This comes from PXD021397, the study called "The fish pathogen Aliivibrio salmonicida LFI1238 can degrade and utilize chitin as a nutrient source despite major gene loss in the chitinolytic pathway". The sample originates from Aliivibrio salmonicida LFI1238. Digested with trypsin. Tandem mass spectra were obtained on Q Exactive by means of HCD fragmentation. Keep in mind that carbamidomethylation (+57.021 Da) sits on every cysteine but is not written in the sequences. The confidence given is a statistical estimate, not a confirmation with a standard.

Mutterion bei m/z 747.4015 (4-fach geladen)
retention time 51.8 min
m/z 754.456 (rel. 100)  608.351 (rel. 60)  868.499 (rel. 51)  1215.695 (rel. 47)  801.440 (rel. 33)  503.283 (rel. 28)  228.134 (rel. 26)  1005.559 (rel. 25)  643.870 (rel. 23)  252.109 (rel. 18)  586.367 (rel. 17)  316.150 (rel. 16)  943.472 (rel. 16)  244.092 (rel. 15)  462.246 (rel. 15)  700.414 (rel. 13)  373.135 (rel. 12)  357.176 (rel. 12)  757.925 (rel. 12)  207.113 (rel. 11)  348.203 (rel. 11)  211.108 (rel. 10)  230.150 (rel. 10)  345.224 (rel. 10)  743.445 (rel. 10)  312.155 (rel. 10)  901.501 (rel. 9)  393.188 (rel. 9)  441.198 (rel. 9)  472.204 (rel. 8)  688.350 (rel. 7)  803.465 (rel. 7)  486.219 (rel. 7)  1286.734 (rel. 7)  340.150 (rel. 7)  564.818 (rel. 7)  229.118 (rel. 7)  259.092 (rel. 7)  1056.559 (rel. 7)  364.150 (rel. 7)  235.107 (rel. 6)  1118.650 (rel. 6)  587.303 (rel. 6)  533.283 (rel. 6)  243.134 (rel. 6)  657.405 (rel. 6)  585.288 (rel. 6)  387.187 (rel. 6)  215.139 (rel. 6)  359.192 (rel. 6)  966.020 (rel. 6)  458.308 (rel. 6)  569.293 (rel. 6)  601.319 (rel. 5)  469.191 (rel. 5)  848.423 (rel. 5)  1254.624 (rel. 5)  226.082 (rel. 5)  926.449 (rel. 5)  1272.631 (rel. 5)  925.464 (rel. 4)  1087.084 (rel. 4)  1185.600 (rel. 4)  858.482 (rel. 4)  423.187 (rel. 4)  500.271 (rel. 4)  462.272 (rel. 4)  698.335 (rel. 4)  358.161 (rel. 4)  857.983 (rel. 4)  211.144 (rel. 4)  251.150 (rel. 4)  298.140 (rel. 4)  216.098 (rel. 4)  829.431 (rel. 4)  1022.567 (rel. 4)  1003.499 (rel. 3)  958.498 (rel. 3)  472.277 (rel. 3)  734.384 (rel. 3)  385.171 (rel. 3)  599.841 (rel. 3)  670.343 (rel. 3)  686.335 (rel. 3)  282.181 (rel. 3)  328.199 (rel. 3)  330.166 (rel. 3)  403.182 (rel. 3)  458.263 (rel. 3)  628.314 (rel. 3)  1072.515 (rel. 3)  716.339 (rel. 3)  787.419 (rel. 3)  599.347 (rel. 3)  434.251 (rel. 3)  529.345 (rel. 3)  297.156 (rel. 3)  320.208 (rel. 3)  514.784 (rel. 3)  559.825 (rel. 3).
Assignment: INEEVTKEIESLSDLAPLHNPAGAIGIR
Conf.: high
Precursor error: -0.1 ppm
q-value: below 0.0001
Source protein: Acetate kinase (ackA, B6ESI8)
Observed mass: 2985.577 Da
Stretches of unproven order: G26-R28
Ions assigned:
m/z 345.22: y3
m/z 458.31: y4
m/z 529.35: y5
m/z 586.37: y6
m/z 657.41: y7
m/z 754.46: y8
m/z 868.50: y9
m/z 1005.56: y10
m/z 503.28: y10 2+
m/z 1118.65: y11
m/z 559.83: y11 2+
m/z 1215.70: y12
m/z 608.35: y12 2+
m/z 1286.73: y13
m/z 643.87: y13 2+
m/z 700.41: y14 2+
m/z 757.93: y15 2+
m/z 801.44: y16 2+
m/z 857.98: y17 2+
m/z 901.50: y18 2+
m/z 966.02: y19 2+
m/z 1022.57: y20 2+
m/z 1087.08: y21 2+
m/z 958.50: y27 3+
m/z 228.13: b2
m/z 357.18: b3
m/z 486.22: b4
m/z 585.29: b5
m/z 686.34: b6
m/z 943.47: b8
m/z 1056.56: b9
m/z 1185.60: b10
m/z 1272.63: b11
m/z 328.20: y3-NH3
m/z 599.84: y12-NH3 2+
m/z 211.11: b2-NH3
m/z 340.15: b3-NH3
m/z 469.19: b4-NH3
m/z 925.46: b8-H2O
m/z 926.45: b8-NH3
m/z 1254.62: b11-H2O
m/z 211.14: internal PL
m/z 215.14: internal EI-CO
m/z 216.10: internal NE-CO
m/z 226.08: internal NE-H2O
m/z 229.12: internal EV
m/z 230.15: internal TK
m/z 243.13: internal EI
m/z 244.09: internal NE
m/z 251.15: internal LH
m/z 252.11: internal HN
m/z 259.09: internal EE
m/z 282.18: internal LAP
m/z 297.16: internal PAGA
m/z 298.14: internal LSD-H2O
m/z 312.16: internal EVT-H2O
m/z 316.15: internal LSD
m/z 330.17: internal EVT
m/z 348.20: internal PLH
m/z 358.16: internal EEV
m/z 359.19: internal TKE
m/z 373.14: internal NEE
m/z 387.19: internal SDLA
m/z 403.18: internal SLSD
m/z 458.26: internal EVTK
m/z 462.25: internal PLHN
m/z 472.20: internal NEEV
m/z 472.28: internal TKEI
m/z 500.27: internal KEIE
m/z 858.48: y17 2+ isotope